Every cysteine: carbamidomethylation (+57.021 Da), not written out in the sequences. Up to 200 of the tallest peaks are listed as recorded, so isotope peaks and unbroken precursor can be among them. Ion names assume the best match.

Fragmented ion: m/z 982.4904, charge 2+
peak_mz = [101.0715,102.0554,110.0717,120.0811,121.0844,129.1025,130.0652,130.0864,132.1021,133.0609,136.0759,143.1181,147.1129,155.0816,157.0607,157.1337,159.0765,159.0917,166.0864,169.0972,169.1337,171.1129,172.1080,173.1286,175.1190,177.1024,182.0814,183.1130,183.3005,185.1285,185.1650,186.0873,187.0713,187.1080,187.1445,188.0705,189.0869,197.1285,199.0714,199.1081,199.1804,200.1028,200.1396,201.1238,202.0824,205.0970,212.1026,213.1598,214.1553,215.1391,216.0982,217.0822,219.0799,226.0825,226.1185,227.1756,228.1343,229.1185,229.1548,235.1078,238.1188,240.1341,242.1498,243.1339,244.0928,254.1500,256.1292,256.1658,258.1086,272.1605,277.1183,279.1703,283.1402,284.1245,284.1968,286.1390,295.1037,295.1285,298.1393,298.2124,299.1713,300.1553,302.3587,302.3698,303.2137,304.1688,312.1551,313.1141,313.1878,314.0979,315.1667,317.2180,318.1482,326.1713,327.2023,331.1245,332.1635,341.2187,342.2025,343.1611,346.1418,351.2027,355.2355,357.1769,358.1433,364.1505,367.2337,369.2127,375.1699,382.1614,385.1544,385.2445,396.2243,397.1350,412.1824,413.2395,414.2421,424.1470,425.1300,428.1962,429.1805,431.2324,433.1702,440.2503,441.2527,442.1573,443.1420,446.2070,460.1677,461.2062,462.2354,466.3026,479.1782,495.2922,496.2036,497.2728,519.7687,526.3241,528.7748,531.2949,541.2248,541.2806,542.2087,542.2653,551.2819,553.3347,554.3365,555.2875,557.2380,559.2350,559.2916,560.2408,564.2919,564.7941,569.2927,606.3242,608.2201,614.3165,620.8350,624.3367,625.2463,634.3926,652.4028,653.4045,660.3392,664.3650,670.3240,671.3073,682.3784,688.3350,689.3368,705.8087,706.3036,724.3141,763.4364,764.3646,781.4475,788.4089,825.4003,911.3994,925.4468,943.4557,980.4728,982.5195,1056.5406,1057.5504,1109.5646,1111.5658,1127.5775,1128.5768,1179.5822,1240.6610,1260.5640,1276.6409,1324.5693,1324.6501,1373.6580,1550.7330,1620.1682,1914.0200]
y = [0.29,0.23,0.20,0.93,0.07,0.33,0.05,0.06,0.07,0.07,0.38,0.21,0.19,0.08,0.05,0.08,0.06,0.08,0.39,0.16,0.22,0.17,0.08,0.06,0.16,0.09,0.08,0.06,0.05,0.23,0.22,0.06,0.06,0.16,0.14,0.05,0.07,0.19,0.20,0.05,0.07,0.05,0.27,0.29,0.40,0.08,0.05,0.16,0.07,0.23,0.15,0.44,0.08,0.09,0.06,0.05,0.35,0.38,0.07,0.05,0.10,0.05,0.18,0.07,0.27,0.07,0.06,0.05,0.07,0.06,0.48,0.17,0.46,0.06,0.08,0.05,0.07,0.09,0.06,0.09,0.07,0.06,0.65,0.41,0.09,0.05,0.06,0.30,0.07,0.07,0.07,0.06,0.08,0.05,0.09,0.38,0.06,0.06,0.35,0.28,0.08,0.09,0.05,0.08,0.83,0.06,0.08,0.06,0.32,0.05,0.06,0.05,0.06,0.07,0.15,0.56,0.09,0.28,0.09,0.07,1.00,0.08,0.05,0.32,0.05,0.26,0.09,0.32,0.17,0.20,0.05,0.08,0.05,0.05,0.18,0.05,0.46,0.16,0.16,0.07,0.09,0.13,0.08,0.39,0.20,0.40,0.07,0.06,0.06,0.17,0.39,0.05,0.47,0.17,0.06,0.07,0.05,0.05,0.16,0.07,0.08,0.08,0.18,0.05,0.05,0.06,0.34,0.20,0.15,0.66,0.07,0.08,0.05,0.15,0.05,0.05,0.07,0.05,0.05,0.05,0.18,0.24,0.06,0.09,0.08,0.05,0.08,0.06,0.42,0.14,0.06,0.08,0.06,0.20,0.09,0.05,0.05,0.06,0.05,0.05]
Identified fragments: 429.1805 = b4-17 | 120.0811 = imm. F | 358.1433 = b3-17 | 688.3350 = b6 | 413.2395 = internal AIVE | 277.1183 = y2-18 | 1127.5775 = b11 | 553.3347 = internal PASIAI | 559.2916 = b5 | 542.2653 = b5-17 | 166.0864 = y1 | 331.1245 = internal ENS | 228.1343 = b2 | 342.2025 = internal IVE | 670.3240 = b6-18 | 446.2070 = b4 | 440.2503 = internal PASIA | 375.1699 = b3 | 313.1141 = internal ENS-18 | 101.0715 = a1 | 343.1611 = internal VEN | 200.1396 = a2 | 943.4557 = b9 | 102.0554 = imm. E | 1276.6409 = y12 | 461.2062 = internal M[Oxidation]ALE | 671.3073 = b6-17 | 496.2036 = y4 | 925.4468 = b9-18 | 460.1677 = internal ENSE | 724.3141 = y6 | 1128.5768 = b11 isotope | 541.2806 = b5-18 | 238.1188 = internal PAS-18 | 295.1285 = y2 | 414.2421 = internal AIVE isotope | 298.2124 = internal IAI | 1056.5406 = b10 | 284.1968 = internal AIV | 1109.5646 = b11-18 | 318.1482 = internal VM[Oxidation]A | 431.2324 = internal VM[Oxidation]AL | 1240.6610 = b12 | 625.2463 = y5 | 531.2949 = a5 | 624.3367 = b6-64 | 254.1500 = internal ASI-18 | 554.3365 = internal PASIAI isotope | 121.0844 = imm. F isotope | 689.3368 = b6 isotope | 428.1962 = b4-18 | 332.1635 = internal M[Oxidation]AL | 1179.5822 = y11 | 364.1505 = y3-18 | 272.1605 = internal ASI | 369.2127 = internal PASI | 298.1393 = internal EPA | 256.1292 = internal PAS | 382.1614 = y3 | 1057.5504 = b10 isotope | 495.2922 = b5-64 | 660.3392 = a6 | 608.2201 = y5-17 | 479.1782 = y4-17 | 385.2445 = internal SIAI | 441.2527 = internal PASIA isotope
Shortlist:
* QVM[Oxidation]ALEPASIAIVENSEF	99%
PTMs: oxidation on M3; Precursor mass error: +2.7 ppm; Cleavages seen: 15 of 17; Measured neutral mass: 1962.966 Da; Residues the ladder does not order: Q1-V2, A8-S9

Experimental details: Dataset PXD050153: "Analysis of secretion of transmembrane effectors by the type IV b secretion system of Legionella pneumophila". The analysed material came from Legionella pneumophila. Enzymatic digestion was performed using trypsin. Instrument used: Q Exactive. Fragmentation used: HCD.